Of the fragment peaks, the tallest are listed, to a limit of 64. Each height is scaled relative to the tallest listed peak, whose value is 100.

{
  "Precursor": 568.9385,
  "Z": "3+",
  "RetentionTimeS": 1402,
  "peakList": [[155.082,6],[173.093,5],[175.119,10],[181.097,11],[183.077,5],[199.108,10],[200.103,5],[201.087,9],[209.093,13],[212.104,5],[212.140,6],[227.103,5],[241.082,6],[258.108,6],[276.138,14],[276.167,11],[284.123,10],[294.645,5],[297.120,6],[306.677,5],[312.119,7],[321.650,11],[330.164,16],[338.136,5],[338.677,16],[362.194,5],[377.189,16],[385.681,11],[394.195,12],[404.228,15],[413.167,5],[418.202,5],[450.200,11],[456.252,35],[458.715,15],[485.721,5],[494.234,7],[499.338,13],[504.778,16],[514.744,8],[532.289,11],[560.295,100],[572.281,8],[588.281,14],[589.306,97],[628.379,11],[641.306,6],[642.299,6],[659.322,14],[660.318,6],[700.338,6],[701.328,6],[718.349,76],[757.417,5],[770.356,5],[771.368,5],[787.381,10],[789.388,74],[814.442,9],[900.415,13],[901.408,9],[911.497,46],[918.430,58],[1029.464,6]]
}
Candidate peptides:
* M[+15.9949]KTPNAQEAEGQQTR - 99%
Molecular formula: C67H113N23O27S
Matched intensity: 66%
Bonds covered: 12 of 14
Precursor neutral mass: 1703.794 Da
Peak annotations: 175.119 [y1], 276.167 [y2], 404.228 [y3], 532.289 [y4], 589.306 [y5], 718.349 [y6], 789.388 [y7], 918.430 [y8], 276.138 [b2], 377.189 [b3], 588.281 [b5], 294.645 [b5(2+)], 659.322 [b6], 330.164 [b6(2+)], 787.381 [b7], 394.195 [b7(2+)], 458.715 [b8(2+)], 494.234 [b9(2+)], 572.281 [y5-NH3], 700.338 [y6-H2O], 701.328 [y6-NH3], 771.368 [y7-H2O], 900.415 [y8-H2O], 901.408 [y8-NH3], 1029.464 [y9-NH3], 514.744 [y9-H2O(2+)], 212.140 [b2-CH4SO], 641.306 [b6-H2O], 642.299 [b6-NH3], 321.650 [b6-NH3(2+)], 770.356 [b7-NH3], 385.681 [b7-NH3(2+)], 450.200 [b8-NH3(2+)], 485.721 [b9-NH3(2+)], 173.093 [internal EA-CO], 181.097 [internal TP-H2O], 183.077 [internal EA-H2O], 199.108 [internal TP], 200.103 [internal AQ], 201.087 [internal EA], 212.104 [internal PN], 258.108 [internal QE]
Likely co-fragmented peptide: EPPGEEPVRK, 2+, precursor 569.30. Ions: 227.103 [b2], 499.338 [y4], 628.379 [y5], 814.442 [y7], 911.497 [y8]

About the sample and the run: organism=Homo sapiens. The enzyme used for digestion was trypsin. Frag. method: HCD.